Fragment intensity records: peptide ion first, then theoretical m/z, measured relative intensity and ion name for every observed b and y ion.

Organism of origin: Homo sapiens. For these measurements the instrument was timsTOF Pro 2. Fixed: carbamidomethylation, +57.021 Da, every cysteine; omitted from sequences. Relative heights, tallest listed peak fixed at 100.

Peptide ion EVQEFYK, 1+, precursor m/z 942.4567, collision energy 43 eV
813.414(100) <y6>
796.351(41) <b6>
714.346(41) <y5>
633.288(74) <b5>
586.287(95) <y4>
457.245(62) <y3>
357.177(50) <b3>

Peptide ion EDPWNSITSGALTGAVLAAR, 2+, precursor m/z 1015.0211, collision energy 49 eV
1387.790(50) <y15>
1300.758(33) <y14>
1187.674(55) <y13>
1086.627(69) <y12>
1030.448(55) <b9>
999.595(96) <y11>
943.416(39) <b8>
942.573(51) <y10>
871.536(46) <y9>
842.368(39) <b7>
758.452(59) <y8>
729.284(66) <b6>
657.404(38) <y7>
642.252(90) <b5>
600.383(34) <y6>
529.346(46) <y5>
528.209(100) <b4>
430.277(33) <y4>
342.130(60) <b3>
317.193(35) <y3>
246.156(89) <y2>

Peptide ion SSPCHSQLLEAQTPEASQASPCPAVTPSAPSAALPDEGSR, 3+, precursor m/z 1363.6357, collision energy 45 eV
1540.217(59) <y31²⁺>
1460.166(74) <b28²⁺>
1455.707(7) <y15>
1368.124(52) <b26²⁺>
1317.600(83) <b25²⁺>
1099.538(92) <y11>
1033.994(100) <y21²⁺>
1011.963(65) <b19²⁺>
1010.472(57) <b9>
990.478(59) <y20²⁺>
861.936(97) <y18²⁺>
728.357(67) <y15²⁺>
677.833(26) <y14²⁺>
660.295(66) <y6>
448.215(59) <y4>

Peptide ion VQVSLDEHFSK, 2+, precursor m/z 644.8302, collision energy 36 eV
1061.526(68) <y9>
962.458(59) <y8>
875.426(51) <y7>
762.342(30) <y6>
647.315(78) <y5>
518.272(100) <y4>
327.203(64) <b3>

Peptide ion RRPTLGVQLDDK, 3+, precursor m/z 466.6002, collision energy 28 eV
908.542(22) <b8>
887.483(46) <y8>
780.484(27) <b7>
774.399(29) <y7>
681.415(26) <b6>
626.344(28) <b11²⁺>
624.394(36) <b5>
618.309(43) <y5>
568.830(51) <b10²⁺>
543.295(32) <y10²⁺>
490.251(63) <y4>
454.775(100) <b8²⁺>
390.746(61) <b7²⁺>
377.167(20) <y3>
341.211(54) <b6²⁺>
312.701(59) <b5²⁺>
262.140(58) <y2>

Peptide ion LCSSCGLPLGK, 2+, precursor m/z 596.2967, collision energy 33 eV
1078.502(43) <y10>
918.471(100) <y9>
875.375(17) <b8>
831.439(46) <y8>
778.322(4) <b7>
744.407(24) <y7>
665.238(38) <b6>
584.377(38) <y6>
527.355(34) <y5>
414.271(86) <y4>
361.154(30) <b3>
317.218(36) <y3>

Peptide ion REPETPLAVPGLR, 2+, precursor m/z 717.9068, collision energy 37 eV
1260.695(51) <b12>
1149.663(17) <y11>
1052.610(32) <y10>
993.536(83) <b9>
923.567(54) <y9>
894.468(44) <b8>
823.431(13) <b7>
822.520(60) <y8>
725.467(44) <y7>
710.347(100) <b6>
613.294(42) <b5>
442.277(40) <y4>
345.224(87) <y3>

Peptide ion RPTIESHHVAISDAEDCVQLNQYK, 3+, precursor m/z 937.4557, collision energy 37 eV
1296.589(29) <y10>
1130.045(41) <b20²⁺>
959.939(43) <b17²⁺>
958.485(35) <b8>
822.410(24) <b15²⁺>
821.426(30) <b7>
757.889(47) <b14²⁺>
722.371(26) <b13²⁺>
664.857(44) <b12²⁺>
597.336(31) <b5>
564.799(71) <b10²⁺>
552.278(24) <y4>
529.281(100) <b9²⁺>
479.746(54) <b8²⁺>

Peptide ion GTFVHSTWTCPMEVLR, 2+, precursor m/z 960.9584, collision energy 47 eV
1516.703(19) <y12>
1405.603(9) <b12>
1379.645(24) <y11>
1292.613(26) <y10>
1191.565(27) <y9>
1177.510(4) <b10>
1017.479(17) <b9>
1005.486(78) <y8>
916.431(15) <b8>
904.438(36) <y7>
744.407(79) <y6>
730.352(21) <b7>
647.354(24) <y5>
629.304(64) <b6>
542.272(100) <b5>
516.314(15) <y4>
405.213(17) <b4>
387.271(5) <y3>
306.145(23) <b3>
288.203(32) <y2>

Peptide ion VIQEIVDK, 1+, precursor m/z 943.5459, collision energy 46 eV
844.477(82) <y7>
797.440(56) <b7>
731.393(99) <y6>
682.413(74) <b6>
603.335(74) <y5>
583.345(67) <b5>
474.292(80) <y4>
470.261(100) <b4>
361.208(84) <y3>

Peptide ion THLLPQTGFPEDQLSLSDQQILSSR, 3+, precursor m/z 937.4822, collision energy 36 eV
1346.727(27) <y12>
1275.148(99) <b23²⁺>
1233.643(54) <y11>
1231.632(33) <b22²⁺>
1173.582(79) <y21²⁺>
1033.527(23) <y9>
995.531(43) <b9>
946.495(18) <y8>
908.458(94) <y16²⁺>
832.918(43) <b15²⁺>
831.468(73) <y7>
789.402(63) <b14²⁺>
732.859(64) <b13²⁺>
703.410(52) <y6>
690.393(41) <b6>
573.809(56) <y10²⁺>
462.267(58) <y4>
352.198(100) <b3>